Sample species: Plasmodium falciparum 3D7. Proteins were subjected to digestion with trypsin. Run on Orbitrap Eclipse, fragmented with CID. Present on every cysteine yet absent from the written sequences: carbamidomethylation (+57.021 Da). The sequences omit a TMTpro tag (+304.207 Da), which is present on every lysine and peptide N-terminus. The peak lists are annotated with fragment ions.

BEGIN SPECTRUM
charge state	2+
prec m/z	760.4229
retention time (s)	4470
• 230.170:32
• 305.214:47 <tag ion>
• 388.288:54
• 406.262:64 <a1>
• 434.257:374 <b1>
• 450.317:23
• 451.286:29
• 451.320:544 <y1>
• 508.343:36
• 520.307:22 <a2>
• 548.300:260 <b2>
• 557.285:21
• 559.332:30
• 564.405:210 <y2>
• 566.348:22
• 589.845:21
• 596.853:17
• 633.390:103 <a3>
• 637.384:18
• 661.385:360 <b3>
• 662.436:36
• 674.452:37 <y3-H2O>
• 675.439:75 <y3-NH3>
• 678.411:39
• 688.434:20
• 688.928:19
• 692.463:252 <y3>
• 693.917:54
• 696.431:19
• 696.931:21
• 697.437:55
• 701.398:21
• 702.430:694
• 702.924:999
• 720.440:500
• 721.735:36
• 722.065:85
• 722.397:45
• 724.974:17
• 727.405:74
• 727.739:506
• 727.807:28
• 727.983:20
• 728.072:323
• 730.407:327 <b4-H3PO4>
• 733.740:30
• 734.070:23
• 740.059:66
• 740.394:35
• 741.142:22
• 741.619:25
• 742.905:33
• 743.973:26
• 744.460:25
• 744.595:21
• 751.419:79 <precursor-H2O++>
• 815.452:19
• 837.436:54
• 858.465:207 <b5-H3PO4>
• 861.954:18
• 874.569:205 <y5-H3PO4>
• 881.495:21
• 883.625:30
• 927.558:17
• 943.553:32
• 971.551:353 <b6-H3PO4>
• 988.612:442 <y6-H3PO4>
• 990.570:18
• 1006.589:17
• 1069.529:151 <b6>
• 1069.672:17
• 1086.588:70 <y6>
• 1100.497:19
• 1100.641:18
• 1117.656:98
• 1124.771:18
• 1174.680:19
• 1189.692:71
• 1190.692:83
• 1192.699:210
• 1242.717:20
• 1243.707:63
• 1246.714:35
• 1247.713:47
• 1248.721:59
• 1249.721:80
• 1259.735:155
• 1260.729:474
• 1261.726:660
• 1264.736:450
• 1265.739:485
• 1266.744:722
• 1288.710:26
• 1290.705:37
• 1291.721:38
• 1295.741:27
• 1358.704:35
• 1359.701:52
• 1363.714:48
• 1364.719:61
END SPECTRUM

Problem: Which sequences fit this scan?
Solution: ENIS[+79.9663]QLK [99%]

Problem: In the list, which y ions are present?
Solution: y1, y2, y3 and y6.

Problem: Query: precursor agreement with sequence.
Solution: The computed m/z is 760.4225; the error is therefore +0.6 ppm.

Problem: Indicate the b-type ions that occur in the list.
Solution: b1, b2, b3 and b6.